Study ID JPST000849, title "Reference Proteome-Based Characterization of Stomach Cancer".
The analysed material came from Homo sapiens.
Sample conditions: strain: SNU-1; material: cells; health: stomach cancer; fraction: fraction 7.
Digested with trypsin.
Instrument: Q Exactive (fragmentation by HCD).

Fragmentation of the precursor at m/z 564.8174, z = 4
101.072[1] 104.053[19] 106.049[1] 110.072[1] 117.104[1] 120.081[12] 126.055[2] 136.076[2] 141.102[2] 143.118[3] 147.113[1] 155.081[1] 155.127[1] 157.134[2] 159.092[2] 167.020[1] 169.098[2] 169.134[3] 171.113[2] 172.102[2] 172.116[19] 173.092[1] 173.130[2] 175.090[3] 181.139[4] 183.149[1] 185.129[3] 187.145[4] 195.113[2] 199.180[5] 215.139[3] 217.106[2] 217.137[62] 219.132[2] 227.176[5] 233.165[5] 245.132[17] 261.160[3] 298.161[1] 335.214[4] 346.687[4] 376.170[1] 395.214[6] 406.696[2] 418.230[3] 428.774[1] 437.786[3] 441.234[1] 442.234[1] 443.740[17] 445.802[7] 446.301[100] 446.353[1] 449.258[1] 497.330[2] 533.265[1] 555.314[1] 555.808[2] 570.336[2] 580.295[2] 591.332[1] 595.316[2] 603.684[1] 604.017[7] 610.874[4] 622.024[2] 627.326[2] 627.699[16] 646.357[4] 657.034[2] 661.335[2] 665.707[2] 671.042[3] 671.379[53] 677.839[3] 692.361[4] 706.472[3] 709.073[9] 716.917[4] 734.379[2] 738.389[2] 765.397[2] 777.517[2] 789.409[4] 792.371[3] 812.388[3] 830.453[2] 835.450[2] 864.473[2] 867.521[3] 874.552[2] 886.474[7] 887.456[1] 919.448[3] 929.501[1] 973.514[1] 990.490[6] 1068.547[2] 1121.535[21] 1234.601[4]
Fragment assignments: 181.139 -> y1 +R[Label:13C(6)], 335.214 -> y3 +PG, 497.330 -> y4 +R[Label:13C(6)], 446.301 -> y8++, 610.874 -> y11++ +TLD, 716.917 -> y13++ +PD, 570.336 -> y15+++ +NR[Label:13C(6)], 604.017 -> y16+++ +T, 627.699 -> y17+++ +A, 671.379 -> y18+++ +M, 709.073 -> y19+++ +I, 245.132 -> b2 +MI, 376.170 -> b3 +M, 706.472 -> y6-NH3, 777.517 -> y7-NH3, 437.786 -> y8-NH3++, 217.137 -> a2, 141.102 -> internal-PA-CO, 155.081 -> internal-PG, 157.134 -> internal-AL-CO, 169.098 -> internal-PA, 173.092 -> internal-AT, 185.129 -> internal-AL, 187.145 -> internal-TL-CO, 199.180 -> internal-LL-CO, 215.139 -> internal-TL, 227.176 -> internal-LL, 449.258 -> internal-ATNR[Label:13C(6)], 104.053 -> M immonium
Proposed sequence: MIMATNR[Label:13C(6)]PDTLDPALLR[Label:13C(6)]PGR[Label:13C(6)] (confidence 99%)
Mods: a heavy SILAC label on R7, a heavy SILAC label on R17 and a heavy SILAC label on R20
Formula: C77[13C]18H164N30O28S2
Theoretical neutral mass: 2255.2377 Da
Matched intensity: 60%
Protein: 26S proteasome regulatory subunit 10B (PSMC6, P62333)
Taxon: Homo sapiens
Neutral mass: 2255.240 Da
Order taken from the database: N6-R7, P8-D9, T10-D12, P13-L16, P18-G19